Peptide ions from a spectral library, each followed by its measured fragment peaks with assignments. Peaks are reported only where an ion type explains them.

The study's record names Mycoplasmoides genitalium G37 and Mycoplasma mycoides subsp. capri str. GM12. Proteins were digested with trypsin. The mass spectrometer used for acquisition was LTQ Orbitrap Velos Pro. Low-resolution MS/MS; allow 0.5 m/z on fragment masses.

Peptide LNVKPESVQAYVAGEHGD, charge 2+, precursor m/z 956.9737
455.34 [2](b4) 514.19 [6](y5) 585.26 [11](y6)
586.28 [3](y6 iso1) 681.55 [3](b6) 684.49 [7](y7)
685.59 [2](y7 iso1) 794.23 [19](y15^2) 843.67 [10](y16^2)
847.52 [9](y8) 848.59 [4](y8 iso1) 862.37 [15](b16^2)
867.61 [7](b8) 868.72 [3](b8 iso1) 890.77 [11](b17^2)
918.60 [8](y9) 919.53 [3](y9 iso1) 995.85 [4](b9)
996.68 [2](b9 iso1) 1029.61 [5](y10-NH3) 1030.66 [2](y10-NH3 iso1)
1046.61 [5](y10) 1047.66 [2](y10 iso1) 1066.82 [4](b10)
1067.81 [3](b10 iso1) 1145.81 [4](y11) 1146.75 [2](y11 iso1)
1229.88 [6](b11) 1230.85 [3](b11 iso1) 1232.80 [5](y12)
1233.74 [5](y12 iso1) 1328.97 [19](b12) 1329.98 [1](b12 iso1)
1343.80 [2](y13-H2O) 1361.88 [2](y13) 1400.02 [10](b13)
1401.00 [8](b13 iso1) 1440.94 [6](y14-H2O) 1441.87 [7](y14-NH3)
1458.85 [100](y14) 1459.90 [74](y14 iso1) 1586.04 [16](b15)
Conf.: 99%

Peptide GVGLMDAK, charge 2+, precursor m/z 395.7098
157.12 [10](b2) 299.28 [4](a4) 309.24 [3](b4-H2O)
327.26 [9](b4) 333.25 [3](y3) 386.83 [23](precursor-H2O^2)
458.41 [3](b5) 464.25 [18](y4) 465.35 [2](y4 iso1)
573.45 [45](b6) 574.44 [14](b6 iso1) 577.39 [4](y5)
634.41 [100](y6) 635.43 [11](y6 iso1)
Conf.: 99%

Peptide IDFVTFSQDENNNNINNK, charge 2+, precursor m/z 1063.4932
375.17 [22](y3) 602.34 [16](y5) 716.43 [21](y6)
723.43 [17](b6) 830.43 [19](y7) 920.52 [14](b8-H2O)
944.51 [30](y8) 1182.69 [13](b10) 1188.60 [65](y10)
1296.52 [21](b11) 1299.52 [16](y11-NH3) 1316.69 [28](y11)
1386.69 [13](y12-NH3) 1403.69 [100](y12) 1550.70 [39](y13)
1633.70 [29](y14-H2O) 1634.53 [13](y14-H2O iso1) 1651.87 [48](y14)
1734.70 [35](b15-NH3) 1750.69 [13](y15) 1751.70 [40](b15)
1847.87 [19](b16-H2O) 1979.87 [13](b17)
Conf.: 99%